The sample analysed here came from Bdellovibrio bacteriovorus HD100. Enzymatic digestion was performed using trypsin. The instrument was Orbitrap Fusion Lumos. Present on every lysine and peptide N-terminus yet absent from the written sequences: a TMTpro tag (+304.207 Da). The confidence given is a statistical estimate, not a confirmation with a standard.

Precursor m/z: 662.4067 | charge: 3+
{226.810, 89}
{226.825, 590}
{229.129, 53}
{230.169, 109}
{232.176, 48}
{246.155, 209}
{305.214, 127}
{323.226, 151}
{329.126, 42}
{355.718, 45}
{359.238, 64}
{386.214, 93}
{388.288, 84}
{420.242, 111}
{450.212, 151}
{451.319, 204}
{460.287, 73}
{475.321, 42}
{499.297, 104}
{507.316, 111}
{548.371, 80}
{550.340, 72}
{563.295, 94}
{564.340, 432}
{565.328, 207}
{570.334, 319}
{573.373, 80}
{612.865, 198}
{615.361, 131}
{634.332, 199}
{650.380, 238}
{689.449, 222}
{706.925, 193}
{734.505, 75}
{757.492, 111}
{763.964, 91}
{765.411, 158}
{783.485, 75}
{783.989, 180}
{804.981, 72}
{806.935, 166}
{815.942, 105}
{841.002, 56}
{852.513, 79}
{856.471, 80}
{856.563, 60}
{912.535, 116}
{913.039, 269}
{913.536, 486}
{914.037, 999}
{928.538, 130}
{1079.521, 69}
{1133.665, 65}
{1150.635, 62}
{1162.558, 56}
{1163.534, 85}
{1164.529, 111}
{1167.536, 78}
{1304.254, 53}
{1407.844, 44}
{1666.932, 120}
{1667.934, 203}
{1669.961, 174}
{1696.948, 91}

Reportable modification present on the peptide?
No, none to report.

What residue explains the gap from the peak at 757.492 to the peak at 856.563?
Here the gap is 99.071, a match for valine (V) with its residue mass of 99.068.

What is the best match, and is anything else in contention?
DKYNVALITLAR
ID confidence: 99%

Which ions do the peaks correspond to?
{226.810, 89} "?"
{226.825, 590} "?"
{229.129, 53} "y2-NH3"
{230.169, 109} "?"
{232.176, 48} "?"
{246.155, 209} "y2"
{305.214, 127} "intact tag"
{323.226, 151} "?"
{329.126, 42} "?"
{355.718, 45} "?"
{359.238, 64} "y3"
{386.214, 93} "?"
{388.288, 84} "?"
{420.242, 111} "b1"
{450.212, 151} "?"
{451.319, 204} "?"
{460.287, 73} "y4"
{475.321, 42} "?"
{499.297, 104} "b3-H2O++"
{507.316, 111} "?"
{548.371, 80} "?"
{550.340, 72} "?"
{563.295, 94} "?"
{564.340, 432} "?"
{565.328, 207} "b4++"
{570.334, 319} "?"
{573.373, 80} "y5"
{612.865, 198} "?"
{615.361, 131} "?"
{634.332, 199} "?"
{650.380, 238} "b6++"
{689.449, 222} "?"
{706.925, 193} "b7++"
{734.505, 75} "?"
{757.492, 111} "y7"
{763.964, 91} "?"
{765.411, 158} "?"
{783.485, 75} "y11++"
{783.989, 180} "?"
{804.981, 72} "b9-H2O++"
{806.935, 166} "?"
{815.942, 105} "?"
{841.002, 56} "?"
{852.513, 79} "?"
{856.471, 80} "?"
{856.563, 60} "y8"
{912.535, 116} "?"
{913.039, 269} "?"
{913.536, 486} "?"
{914.037, 999} "?"
{928.538, 130} "?"
{1079.521, 69} "?"
{1133.665, 65} "y10"
{1150.635, 62} "?"
{1162.558, 56} "?"
{1163.534, 85} "?"
{1164.529, 111} "?"
{1167.536, 78} "?"
{1304.254, 53} "?"
{1407.844, 44} "?"
{1666.932, 120} "?"
{1667.934, 203} "?"
{1669.961, 174} "?"
{1696.948, 91} "?"

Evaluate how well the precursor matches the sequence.
Error in ppm: +0.8 (calculated m/z 662.4062).

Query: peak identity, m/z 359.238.
That's y3 at m/z 359.238, in other words the last 3 residues (LAR), charge 1+.

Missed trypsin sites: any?
1, C-terminal to K2.